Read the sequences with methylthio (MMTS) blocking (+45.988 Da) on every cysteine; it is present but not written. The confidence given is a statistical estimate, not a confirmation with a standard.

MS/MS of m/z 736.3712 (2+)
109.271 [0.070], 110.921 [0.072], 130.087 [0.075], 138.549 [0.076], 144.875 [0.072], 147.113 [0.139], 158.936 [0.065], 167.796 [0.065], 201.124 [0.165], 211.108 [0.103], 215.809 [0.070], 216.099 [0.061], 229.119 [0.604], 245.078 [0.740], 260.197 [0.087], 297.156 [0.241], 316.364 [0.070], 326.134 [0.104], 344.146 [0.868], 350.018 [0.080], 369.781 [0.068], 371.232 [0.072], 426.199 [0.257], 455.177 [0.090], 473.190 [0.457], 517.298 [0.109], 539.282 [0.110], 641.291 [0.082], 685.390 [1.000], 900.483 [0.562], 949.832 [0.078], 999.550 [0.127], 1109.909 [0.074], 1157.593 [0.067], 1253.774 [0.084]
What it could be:
#1 [+27.9949]-SLDEVSQPAQELK, probability 0.85
#2 another sequence or form, probability 0.15
Formula: C62H102N16O25
Theoretical neutral mass: 1470.7202 Da
Precursor mass error: +5.2 ppm
Intensity explained: 85%
Bond coverage: 8 of 12
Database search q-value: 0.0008
Protein's organism: Mus musculus
Residues the ladder does not order: S1-L2, S6-Q7, P8-A9, Q10-E11
Peaks accounted for:
147.113	y1
260.197	y2
517.298	y4
685.390	y6
900.483	y8
999.550	y9
229.119	b2
344.146	b3
473.190	b4
130.087	y1-NH3
371.232	y3-H2O
211.108	b2-H2O
326.134	b3-H2O
455.177	b4-H2O
201.124	a2
216.099	internal-SQ
245.078	internal-DE
297.156	internal-QPA
426.199	internal-PAQE
539.282	internal-PAQEL

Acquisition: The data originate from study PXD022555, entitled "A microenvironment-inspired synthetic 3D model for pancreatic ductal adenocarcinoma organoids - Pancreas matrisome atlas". Source organism: Mus musculus. The sample: strain: C57BL/6; material: pancreas; health: normal; extract: extracellular matrix proteins. Digestion protease: trypsin. Spectra were acquired on Q Exactive HF-X.